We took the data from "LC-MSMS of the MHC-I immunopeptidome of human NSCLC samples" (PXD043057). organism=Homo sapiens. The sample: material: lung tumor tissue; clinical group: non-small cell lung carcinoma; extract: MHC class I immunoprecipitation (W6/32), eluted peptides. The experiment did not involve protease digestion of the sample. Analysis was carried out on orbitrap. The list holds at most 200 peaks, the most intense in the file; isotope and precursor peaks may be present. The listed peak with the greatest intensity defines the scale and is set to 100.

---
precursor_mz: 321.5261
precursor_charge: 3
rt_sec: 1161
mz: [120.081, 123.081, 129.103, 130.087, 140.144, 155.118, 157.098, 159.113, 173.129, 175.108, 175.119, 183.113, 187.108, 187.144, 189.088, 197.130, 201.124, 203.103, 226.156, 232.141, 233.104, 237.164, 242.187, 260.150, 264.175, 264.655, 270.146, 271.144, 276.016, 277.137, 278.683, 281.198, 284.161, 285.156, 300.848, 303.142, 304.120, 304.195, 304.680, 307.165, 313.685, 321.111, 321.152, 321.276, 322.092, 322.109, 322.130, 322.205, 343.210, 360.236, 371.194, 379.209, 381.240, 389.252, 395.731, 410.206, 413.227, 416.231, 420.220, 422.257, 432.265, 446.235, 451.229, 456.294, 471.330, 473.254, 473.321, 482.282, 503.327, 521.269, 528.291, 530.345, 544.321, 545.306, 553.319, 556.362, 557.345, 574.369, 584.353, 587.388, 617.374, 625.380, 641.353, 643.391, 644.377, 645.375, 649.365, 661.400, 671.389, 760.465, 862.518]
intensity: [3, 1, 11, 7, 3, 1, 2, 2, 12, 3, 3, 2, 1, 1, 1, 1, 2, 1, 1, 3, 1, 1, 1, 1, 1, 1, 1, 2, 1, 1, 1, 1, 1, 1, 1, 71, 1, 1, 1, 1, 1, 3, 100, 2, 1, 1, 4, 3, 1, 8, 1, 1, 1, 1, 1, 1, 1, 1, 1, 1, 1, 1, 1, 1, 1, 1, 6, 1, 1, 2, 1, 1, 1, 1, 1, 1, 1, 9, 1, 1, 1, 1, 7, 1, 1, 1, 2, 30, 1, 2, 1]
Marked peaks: 175.119 y1 | 232.141 y2 | 360.236 y3 | 473.321 y4 | 237.164 y4++ | 574.369 y5 | 661.400 y6 | 760.465 y7 | 203.103 b2 | 343.210 y3-NH3 | 456.294 y4-NH3 | 556.362 y5-H2O | 557.345 y5-NH3 | 278.683 y5-H2O++ | 643.391 y6-H2O | 644.377 y6-NH3 | 422.257 y8-H2O++ | 284.161 b3-H2O | 371.194 b4-H2O | 175.108 a2 | 645.375 y6-NH3 isotope
Peptide matches:
- TTVSTIKGR (99%)
Explained intensity: 21% | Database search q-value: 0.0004 | Taxon: Homo sapiens | Measured neutral mass: 961.556 Da | Stretches of unproven order: none